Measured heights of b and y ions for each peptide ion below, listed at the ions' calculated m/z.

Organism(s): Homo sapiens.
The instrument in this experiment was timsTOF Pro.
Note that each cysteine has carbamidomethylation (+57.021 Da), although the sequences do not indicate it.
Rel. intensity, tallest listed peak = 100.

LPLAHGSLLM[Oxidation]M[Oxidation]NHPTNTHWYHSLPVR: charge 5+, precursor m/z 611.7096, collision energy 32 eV
354.711, 56.4% [y6++];
371.240, 56.4% [y3];
395.265, 72.6% [b4];
484.324, 37.1% [y4];
529.283, 71.8% [y8++];
571.356, 100.0% [y5];
648.336, 37.1% [y10++];
676.378, 23.4% [b7];
708.415, 71.8% [y6];
772.889, 57.3% [b14++];
789.462, 60.5% [b8];
804.408, 35.5% [y13++];
823.413, 28.2% [b15++];
871.478, 72.6% [y7];
1057.558, 27.4% [y8];
1133.536, 38.7% [y18++];
1196.617, 9.7% [b11];
1310.660, 62.1% [b12]

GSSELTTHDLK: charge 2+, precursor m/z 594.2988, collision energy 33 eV
375.224, 54.1% [y3];
512.283, 69.4% [y4];
613.330, 25.5% [y5];
676.315, 23.5% [b7];
714.378, 100.0% [y6];
813.374, 22.4% [b8];
827.462, 57.1% [y7];
928.401, 63.3% [b9];
956.505, 57.1% [y8];
1043.537, 10.2% [y9]

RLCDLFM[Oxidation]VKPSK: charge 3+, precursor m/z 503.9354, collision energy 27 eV
234.145, 7.0% [y2];
279.684, 17.3% [y5++];
331.198, 51.0% [y3];
353.202, 15.5% [y6++];
426.736, 22.3% [y7++];
430.223, 14.4% [b3];
459.293, 21.1% [y4];
476.723, 18.2% [b7++];
483.278, 16.7% [y8++];
545.250, 100.0% [b4];
558.361, 10.6% [y5];
658.334, 87.7% [b5];
677.349, 3.8% [y11++];
682.347, 24.0% [b11++];
705.396, 17.3% [y6];
805.403, 36.1% [b6];
852.465, 9.1% [y7];
952.438, 21.7% [b7];
1051.506, 9.1% [b8]

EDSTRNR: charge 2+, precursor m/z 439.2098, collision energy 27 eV
245.077, 43.7% [b2];
289.162, 28.0% [y2];
332.109, 24.0% [b3];
433.157, 48.9% [b4];
445.263, 73.8% [y3];
546.311, 44.5% [y4];
633.343, 51.1% [y5];
703.301, 100.0% [b6];
748.370, 15.7% [y6]

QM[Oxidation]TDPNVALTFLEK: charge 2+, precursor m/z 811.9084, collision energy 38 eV
276.101, 67.8% [b2];
389.239, 24.4% [y3];
492.176, 34.4% [b4];
536.308, 87.8% [y4];
637.356, 81.1% [y5];
703.272, 92.2% [b6];
821.477, 100.0% [y7];
986.461, 45.6% [b9];
1034.588, 77.8% [y9];
1131.641, 72.2% [y10];
1234.577, 48.9% [b11];
1246.668, 31.1% [y11];
1347.715, 28.9% [y12]

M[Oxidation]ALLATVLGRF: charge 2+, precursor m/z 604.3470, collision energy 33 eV
219.080, 34.7% [b2];
332.164, 63.7% [b3];
379.209, 21.6% [y3];
445.248, 14.5% [b4];
492.293, 15.9% [y4];
516.285, 4.7% [b5];
591.361, 16.3% [y5];
617.333, 4.3% [b6];
692.409, 32.3% [y6];
763.446, 100.0% [y7];
829.485, 9.6% [b8];
876.530, 58.6% [y8];
989.614, 17.7% [y9];
1042.608, 8.6% [b10];
1060.651, 10.8% [y10]

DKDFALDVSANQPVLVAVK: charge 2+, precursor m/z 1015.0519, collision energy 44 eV
246.181, 36.0% [y2];
317.218, 48.2% [y3];
359.156, 21.9% [b3];
416.287, 47.4% [y4];
506.225, 46.5% [b4];
529.371, 45.6% [y5];
577.262, 100.0% [b5];
690.346, 47.4% [b6];
725.492, 39.5% [y7];
805.373, 44.7% [b7];
853.551, 44.7% [y8];
904.441, 86.0% [b8];
967.594, 32.4% [y9];
1038.631, 34.2% [y10];
1062.510, 17.5% [b10];
1125.663, 44.7% [y11];
1224.731, 45.6% [y12];
1339.758, 8.8% [y13];
1452.842, 61.4% [y14]

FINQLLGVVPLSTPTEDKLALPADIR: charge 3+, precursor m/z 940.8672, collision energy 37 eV
261.160, 32.5% [b2];
288.203, 31.3% [y2];
375.203, 13.8% [b3];
498.814, 9.2% [y9++];
503.261, 70.3% [b4];
556.327, 23.6% [y10++];
571.320, 39.9% [y5];
616.345, 67.8% [b5];
684.404, 23.9% [y6];
719.899, 14.4% [y13++];
729.429, 83.4% [b6];
755.441, 15.0% [y7];
770.422, 20.9% [y14++];
786.451, 13.2% [b7];
813.938, 29.4% [y15++];
868.525, 15.0% [y8];
870.481, 4.0% [y16++];
885.519, 31.0% [b8];
919.007, 21.2% [y17++];
968.541, 42.6% [y18++];
984.588, 18.4% [b9];
996.620, 19.0% [y9];
1018.075, 23.0% [y19++];
1033.580, 13.2% [b19++];
1046.586, 100.0% [y20++];
1069.099, 20.3% [b20++];
1103.128, 42.3% [y21++];
1111.647, 6.8% [y10];
1125.641, 12.6% [b21++];
1159.670, 15.3% [y22++];
1223.699, 10.1% [y23++];
1280.721, 3.7% [y24++];
1281.757, 18.1% [b12];
1341.737, 16.3% [y12];
1438.790, 16.0% [y13]

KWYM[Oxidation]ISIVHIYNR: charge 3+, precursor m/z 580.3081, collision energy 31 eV
313.144, 51.0% [b4++];
351.688, 53.9% [y5++];
401.222, 64.4% [y6++];
452.225, 100.0% [y3];
478.245, 43.4% [b3];
501.280, 50.3% [y8++];
557.822, 39.9% [y9++];
565.309, 41.3% [y4];
587.807, 46.1% [b9++];
625.280, 9.1% [b4];
631.340, 34.3% [y10++];
644.350, 56.0% [b10++];
702.368, 72.0% [y5];
712.871, 39.9% [y11++];
738.364, 17.5% [b5];
801.437, 35.7% [y6];
825.396, 7.0% [b6];
914.521, 21.0% [y7];
938.480, 40.6% [b7];
1001.553, 35.0% [y8];
1037.549, 21.0% [b8]

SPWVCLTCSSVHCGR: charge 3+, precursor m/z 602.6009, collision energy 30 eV
232.140, 36.2% [y2];
265.119, 61.6% [y4++];
358.169, 34.2% [y6++];
371.171, 59.3% [b3];
392.171, 38.8% [y3];
401.685, 22.5% [y7++];
470.240, 14.7% [b4];
481.700, 11.1% [y8++];
529.230, 100.0% [y4];
532.224, 37.5% [y9++];
588.766, 74.9% [y10++];
628.298, 35.8% [y5];
630.270, 18.9% [b5];
668.781, 81.1% [y11++];
715.330, 38.8% [y6];
718.316, 78.2% [y12++];
743.354, 13.0% [b6];
802.362, 58.3% [y7];
811.355, 25.7% [y13++];
844.402, 22.5% [b7];
859.882, 3.6% [y14++];
962.393, 56.7% [y8];
1063.441, 35.8% [y9];
1176.525, 13.4% [y10];
1178.497, 21.5% [b10];
1336.556, 14.3% [y11];
1435.624, 3.9% [y12]

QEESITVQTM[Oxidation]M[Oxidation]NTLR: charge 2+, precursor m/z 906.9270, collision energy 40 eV
258.108, 31.6% [b2];
288.203, 33.3% [y2];
387.151, 100.0% [b3];
389.251, 33.8% [y3];
474.183, 21.5% [b4];
503.294, 27.0% [y4];
587.267, 34.2% [b5];
650.329, 16.5% [y5];
688.315, 17.3% [b6];
787.383, 10.1% [b7];
797.364, 11.4% [y6];
898.412, 56.1% [y7];
915.442, 11.0% [b8];
1016.490, 12.2% [b9];
1026.471, 33.3% [y8];
1125.539, 5.1% [y9];
1163.525, 19.4% [b10];
1226.587, 11.4% [y10];
1339.671, 4.6% [y11];
1424.603, 10.5% [b12];
1426.703, 11.4% [y12];
1555.745, 21.9% [y13]